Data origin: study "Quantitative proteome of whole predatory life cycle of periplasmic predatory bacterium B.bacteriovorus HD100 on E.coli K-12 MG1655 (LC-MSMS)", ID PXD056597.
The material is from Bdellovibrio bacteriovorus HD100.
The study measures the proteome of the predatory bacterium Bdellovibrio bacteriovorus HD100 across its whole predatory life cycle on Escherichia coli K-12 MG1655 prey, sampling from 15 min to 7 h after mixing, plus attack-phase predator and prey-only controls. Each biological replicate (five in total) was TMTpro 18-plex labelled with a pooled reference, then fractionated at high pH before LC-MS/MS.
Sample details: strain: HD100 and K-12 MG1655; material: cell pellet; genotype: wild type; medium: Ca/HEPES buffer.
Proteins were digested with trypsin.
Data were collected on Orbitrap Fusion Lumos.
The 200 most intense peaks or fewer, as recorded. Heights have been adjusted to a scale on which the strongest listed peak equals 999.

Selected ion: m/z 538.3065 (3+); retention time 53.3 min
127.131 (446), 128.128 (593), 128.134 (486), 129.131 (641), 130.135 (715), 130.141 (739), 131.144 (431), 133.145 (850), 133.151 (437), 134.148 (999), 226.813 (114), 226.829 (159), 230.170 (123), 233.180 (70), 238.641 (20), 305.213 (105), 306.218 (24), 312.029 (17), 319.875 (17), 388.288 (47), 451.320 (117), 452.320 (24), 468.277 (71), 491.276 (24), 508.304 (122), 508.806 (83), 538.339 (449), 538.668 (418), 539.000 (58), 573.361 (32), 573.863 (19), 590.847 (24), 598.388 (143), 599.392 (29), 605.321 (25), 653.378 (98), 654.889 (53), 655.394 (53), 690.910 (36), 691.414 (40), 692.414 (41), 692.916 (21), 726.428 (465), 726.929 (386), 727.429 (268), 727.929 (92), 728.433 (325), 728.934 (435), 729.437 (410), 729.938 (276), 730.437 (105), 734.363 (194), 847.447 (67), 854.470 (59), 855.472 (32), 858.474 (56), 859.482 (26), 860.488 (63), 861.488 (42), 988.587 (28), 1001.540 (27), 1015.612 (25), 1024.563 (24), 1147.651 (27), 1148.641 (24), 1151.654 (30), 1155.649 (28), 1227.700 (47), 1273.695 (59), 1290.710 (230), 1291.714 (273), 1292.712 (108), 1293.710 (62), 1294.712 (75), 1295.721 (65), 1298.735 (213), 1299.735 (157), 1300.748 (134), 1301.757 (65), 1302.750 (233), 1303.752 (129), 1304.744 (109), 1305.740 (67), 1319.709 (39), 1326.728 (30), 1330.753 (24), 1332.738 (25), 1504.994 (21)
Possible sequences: {"(tmtpro)-GEGGELIDSK(tmtpro)": "90%"}
Modifications: a TMTpro tag on the N-terminus and a TMTpro tag on K10; Elemental formula: C57[13C]14H119N13[15N]4O24; Calculated monoisotopic mass: 1611.8965 Da; Protein match: L-aspartate oxidase (nadB, Q6MIM7); Location: 264-273; Protein's organism: Bdellovibrio bacteriovorus; Order not shown by the fragments: G1-E2, D8-S9
Ions assigned:
134.148	tag reporter
133.145	tag reporter
130.141	tag reporter
130.135	tag reporter
129.131	tag reporter
128.128	tag reporter
128.134	tag reporter
127.131	tag reporter
133.151	tag reporter
131.144	tag reporter
734.363	b5
451.320	y1
305.213	tag ion
653.378	y3
847.447	b6
605.321	b4
452.320	y1 isotope
306.218	tag ion isotope
491.276	b2